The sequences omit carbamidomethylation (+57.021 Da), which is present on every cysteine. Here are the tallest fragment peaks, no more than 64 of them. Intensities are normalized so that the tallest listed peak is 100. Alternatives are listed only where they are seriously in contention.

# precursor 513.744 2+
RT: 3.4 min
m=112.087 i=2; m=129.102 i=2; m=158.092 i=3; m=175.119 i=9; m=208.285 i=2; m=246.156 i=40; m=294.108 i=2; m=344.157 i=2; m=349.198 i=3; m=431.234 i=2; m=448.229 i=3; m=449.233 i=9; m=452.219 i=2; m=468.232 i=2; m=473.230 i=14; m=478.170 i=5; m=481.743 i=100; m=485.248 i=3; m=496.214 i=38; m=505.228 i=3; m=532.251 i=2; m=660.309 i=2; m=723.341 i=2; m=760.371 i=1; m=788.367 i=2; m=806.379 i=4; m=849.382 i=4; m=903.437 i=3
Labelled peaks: imm. R-NH3 (112.087), y1-NH3 (158.092), y1 (175.119), y3 (431.234), parent-CH4SO++ (481.743), parent-NH3++ (505.228), b4-CH4SO (532.251), b5-CH4SO (660.309), y5 (723.341), b6-CH4SO (788.367), y6-CH4SO (806.379)
Proposed peptide: RM[+15.9949]YEQQR
Match confidence: 0.90
Alternative assignments: none
PTMs: oxidation on M2; Molecular formula: C41H67N15O14S; Monoisotopic mass: 1025.4713 Da; Bond coverage: 3 of 6; Source protein: Charged multivesicular body protein 5 (CHMP5, Q9NZZ3); Location: 73-79; Species: Homo sapiens; Neutral mass: 1025.473 Da; Residues whose order the peaks leave open: R1-M2, Y3-E4

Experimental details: The sample derives from Homo sapiens. Recorded for this sample: material: right atrium biopsy; clinical group: mitral valve regurgitation; fraction: 10. Protein digestion was performed with trypsin. The instrument was Q Exactive, and the fragmentation method was HCD.